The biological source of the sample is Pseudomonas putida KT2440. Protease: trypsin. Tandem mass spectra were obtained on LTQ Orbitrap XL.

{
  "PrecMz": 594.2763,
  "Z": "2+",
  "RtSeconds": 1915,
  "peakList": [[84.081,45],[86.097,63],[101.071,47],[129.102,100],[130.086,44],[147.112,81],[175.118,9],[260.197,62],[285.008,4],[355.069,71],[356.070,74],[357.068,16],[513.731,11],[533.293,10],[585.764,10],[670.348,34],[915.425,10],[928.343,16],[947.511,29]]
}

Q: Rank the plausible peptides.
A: SGQNMHSGELK
Certainty: 99%

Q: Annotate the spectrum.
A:
y1-H2O+	129.102
y1+	147.112
imm. L/I	86.097
y2+	260.197
imm. Q	101.071
imm. K-NH3	84.081
y1-NH3+	130.086
y6+	670.348
b9+	928.343
y9-NH3++	513.731
p-NH3++	585.764
y8+	915.425
y5+	533.293

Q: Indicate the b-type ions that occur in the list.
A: b9.